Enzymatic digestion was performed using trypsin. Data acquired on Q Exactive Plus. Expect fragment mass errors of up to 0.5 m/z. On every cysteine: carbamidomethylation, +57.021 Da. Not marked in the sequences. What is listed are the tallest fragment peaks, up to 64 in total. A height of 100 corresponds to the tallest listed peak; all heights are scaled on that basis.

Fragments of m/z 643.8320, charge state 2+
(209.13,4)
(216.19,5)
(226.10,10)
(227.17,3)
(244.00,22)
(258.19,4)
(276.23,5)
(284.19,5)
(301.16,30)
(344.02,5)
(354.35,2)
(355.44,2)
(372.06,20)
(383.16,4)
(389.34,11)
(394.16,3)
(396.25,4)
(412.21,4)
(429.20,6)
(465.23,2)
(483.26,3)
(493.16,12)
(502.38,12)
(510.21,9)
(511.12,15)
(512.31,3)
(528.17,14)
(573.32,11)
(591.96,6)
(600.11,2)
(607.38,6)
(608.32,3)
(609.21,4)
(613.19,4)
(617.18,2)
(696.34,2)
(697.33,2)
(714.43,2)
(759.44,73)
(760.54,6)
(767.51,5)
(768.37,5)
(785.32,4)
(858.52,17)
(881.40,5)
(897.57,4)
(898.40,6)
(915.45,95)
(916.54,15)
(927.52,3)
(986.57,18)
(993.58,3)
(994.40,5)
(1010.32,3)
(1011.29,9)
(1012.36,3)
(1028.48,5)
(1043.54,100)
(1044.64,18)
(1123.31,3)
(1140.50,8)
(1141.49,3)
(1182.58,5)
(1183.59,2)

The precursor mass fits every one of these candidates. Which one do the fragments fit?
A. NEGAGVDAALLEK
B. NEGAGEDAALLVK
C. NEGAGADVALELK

Choice A, NEGAGVDAALLEK.

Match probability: 0.99
Annotated peaks: 216.19: a2, 226.10: b2-H2O, 244.00: b2, 258.19: y2-H2O, 276.23: y2, 284.19: b3-NH3, 301.16: b3, 344.02: a4, 372.06: b4, 389.34: y3, 412.21: b5-NH3, 429.20: b5, 502.38: y4, 510.21: b6-H2O, 511.12: b6-NH3, 512.31: b6-NH3 13C, 528.17: b6, 573.32: y5, 696.34: b8-H2O, 697.33: b8-NH3, 714.43: b8, 759.44: y7, 760.54: y7 13C, 768.37: b9-NH3, 785.32: b9, 858.52: y8, 881.40: b10-NH3, 897.57: y9-H2O, 915.45: y9, 916.54: y9 13C, 986.57: y10, 993.58: b11-H2O, 994.40: b11-NH3, 1011.29: b11, 1012.36: b11 13C, 1043.54: y11, 1044.64: y11 13C, 1140.50: b12, 1141.49: b12 13C